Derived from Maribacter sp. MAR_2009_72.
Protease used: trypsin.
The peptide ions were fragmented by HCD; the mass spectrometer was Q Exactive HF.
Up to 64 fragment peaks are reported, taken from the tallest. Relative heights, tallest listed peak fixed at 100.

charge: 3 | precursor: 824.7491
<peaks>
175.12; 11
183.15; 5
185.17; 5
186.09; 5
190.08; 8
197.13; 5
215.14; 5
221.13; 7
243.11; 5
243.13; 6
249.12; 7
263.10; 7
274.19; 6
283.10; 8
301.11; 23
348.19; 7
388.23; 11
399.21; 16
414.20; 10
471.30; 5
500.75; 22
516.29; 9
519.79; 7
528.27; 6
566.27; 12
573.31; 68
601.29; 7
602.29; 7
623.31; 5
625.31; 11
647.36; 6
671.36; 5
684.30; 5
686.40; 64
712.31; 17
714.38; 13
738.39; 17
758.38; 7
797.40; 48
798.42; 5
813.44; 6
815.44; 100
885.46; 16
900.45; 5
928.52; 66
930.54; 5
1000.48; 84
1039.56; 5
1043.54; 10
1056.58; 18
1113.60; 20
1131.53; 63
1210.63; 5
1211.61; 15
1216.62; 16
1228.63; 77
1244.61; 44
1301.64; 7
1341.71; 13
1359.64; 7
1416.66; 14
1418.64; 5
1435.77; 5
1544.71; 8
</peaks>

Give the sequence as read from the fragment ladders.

Precursor: m/z 824.7491; charge: 3+; neutral mass: 2471.225 Da.

Reading the y ions from the C-terminus, with water plus a proton (19.018) as the start:
y1 175.12: +156.10 = R
y2 274.19: +99.07 = V
y3 388.23: +114.04 = N
y4 516.29: +128.06 = Q
y5 573.31: +57.02 = G
y6 686.40: +113.09 = L/I
y7 815.44: +129.04 = E
y8 928.52: +113.08 = L/I
y9 1056.58: +128.06 = Q
y10 1113.60: +57.02 = G
y11 1228.63: +115.03 = tentatively D
y12 1341.71: +113.08 = L/I
The whole peptide (MH+) lies 1130.52 above the last y ion, matching residues not identified by this step

Starting from a proton (1.007), the b series reads from the N-terminus:
b2 243.11: +242.10 = maybe N + Q; order not shown
b3 399.21: +156.10 = R
b5 625.31: +226.10 = maybe E + P; order not shown
b6 738.39: +113.08 = L/I
b7 885.46: +147.07 = F
b8 1000.48: +115.02 = D
b9 1131.53: +131.05 = M
b10 1244.61: +113.08 = L/I
b11 1359.64: +115.03 = tentatively D
b12 1416.66: +57.02 = G
b13 1544.71: +128.05 = Q

So far the sequence reads [242.10 Da]R[226.10 Da]LFDML[115.03 Da]GQLELGQNVR, with masses in place of the unread parts. Mass does not tell L from I, so L stands for either.

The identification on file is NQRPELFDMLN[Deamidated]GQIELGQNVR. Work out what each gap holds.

NQ weighs 242.102, for the gap of 242.10.
PE weighs 226.095, for the gap of 226.10.
N[Deamidated] weighs 115.027, for the gap of 115.03.
Its calculated mass is 2471.223 Da, and the precursor gives 2471.225.

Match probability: 0.99
Ions assigned: 175.12 -> y1 | 186.09 -> GQ internal | 215.14 -> EL-CO internal | 243.11 -> b2 | 243.13 -> EL internal | 263.10 -> FD internal | 274.19 -> y2 | 301.11 -> N[Deamidated]GQ internal | 388.23 -> y3 | 399.21 -> b3 | 414.20 -> LN[Deamidated]GQ internal | 500.75 -> b8++ | 516.29 -> y4 | 519.79 -> y9-H2O++ | 566.27 -> b9++ | 573.31 -> y5 | 625.31 -> b5 | 671.36 -> y12++ | 686.40 -> y6 | 738.39 -> b6 | 798.42 -> y7-NH3 | 815.44 -> y7 | 885.46 -> b7 | 928.52 -> y8 | 1000.48 -> b8 | 1039.56 -> y9-NH3 | 1056.58 -> y9 | 1113.60 -> y10 | 1131.53 -> b9 | 1210.63 -> y11-H2O | 1211.61 -> y11-NH3 | 1216.62 -> a10 | 1228.63 -> y11 | 1244.61 -> b10 | 1341.71 -> y12 | 1359.64 -> b11 | 1416.66 -> b12 | 1544.71 -> b13